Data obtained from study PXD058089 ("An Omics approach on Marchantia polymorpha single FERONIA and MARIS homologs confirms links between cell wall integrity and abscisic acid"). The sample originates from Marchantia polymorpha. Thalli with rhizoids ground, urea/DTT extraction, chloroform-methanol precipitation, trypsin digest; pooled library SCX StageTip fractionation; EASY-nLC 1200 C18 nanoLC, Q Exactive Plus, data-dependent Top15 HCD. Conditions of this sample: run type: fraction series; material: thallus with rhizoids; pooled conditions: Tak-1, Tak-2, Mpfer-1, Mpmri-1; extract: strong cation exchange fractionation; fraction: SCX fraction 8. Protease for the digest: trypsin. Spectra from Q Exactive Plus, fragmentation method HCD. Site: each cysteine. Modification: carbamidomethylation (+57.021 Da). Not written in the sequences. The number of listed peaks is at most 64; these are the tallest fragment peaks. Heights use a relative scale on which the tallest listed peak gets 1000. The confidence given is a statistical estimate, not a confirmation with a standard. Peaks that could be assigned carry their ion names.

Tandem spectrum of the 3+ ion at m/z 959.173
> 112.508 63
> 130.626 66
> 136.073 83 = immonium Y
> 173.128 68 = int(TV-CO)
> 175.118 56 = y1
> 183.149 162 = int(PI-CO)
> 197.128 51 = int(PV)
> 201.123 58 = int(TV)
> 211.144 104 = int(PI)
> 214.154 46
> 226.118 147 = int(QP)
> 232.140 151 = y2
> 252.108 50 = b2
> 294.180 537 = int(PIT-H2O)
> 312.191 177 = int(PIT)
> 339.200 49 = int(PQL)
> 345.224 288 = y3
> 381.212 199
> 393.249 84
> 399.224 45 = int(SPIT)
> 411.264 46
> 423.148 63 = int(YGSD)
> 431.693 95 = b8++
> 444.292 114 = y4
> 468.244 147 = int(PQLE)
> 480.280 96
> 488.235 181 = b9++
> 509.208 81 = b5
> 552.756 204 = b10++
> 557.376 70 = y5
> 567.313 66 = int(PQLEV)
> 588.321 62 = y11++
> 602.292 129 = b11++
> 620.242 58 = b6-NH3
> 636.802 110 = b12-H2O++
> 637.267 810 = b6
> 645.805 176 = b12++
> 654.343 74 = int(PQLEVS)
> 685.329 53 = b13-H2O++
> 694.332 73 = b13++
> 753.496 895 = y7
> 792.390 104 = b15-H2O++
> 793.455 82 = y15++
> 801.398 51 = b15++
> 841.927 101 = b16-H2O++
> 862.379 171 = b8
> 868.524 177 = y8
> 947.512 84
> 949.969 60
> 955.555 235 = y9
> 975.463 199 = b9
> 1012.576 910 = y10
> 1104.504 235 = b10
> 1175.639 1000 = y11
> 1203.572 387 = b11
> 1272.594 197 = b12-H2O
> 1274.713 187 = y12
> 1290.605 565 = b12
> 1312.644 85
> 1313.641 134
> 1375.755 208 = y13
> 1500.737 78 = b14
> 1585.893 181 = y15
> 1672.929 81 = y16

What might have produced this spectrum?
HNGEAQPQLEVSPITVYGSDPVLVLGR
Probability: 99%

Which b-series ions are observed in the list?
b2, b5, b6, b8, b9, b10, b11, b12, b13, b14 and b15.

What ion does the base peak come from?
m/z 1175.639 is due to y11, that is, the last 11 residues (YGSDPVLVLGR), charge 1+.

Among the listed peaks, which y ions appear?
y1, y2, y3, y4, y5, y7, y8, y9, y10, y11, y12, y13, y15 and y16.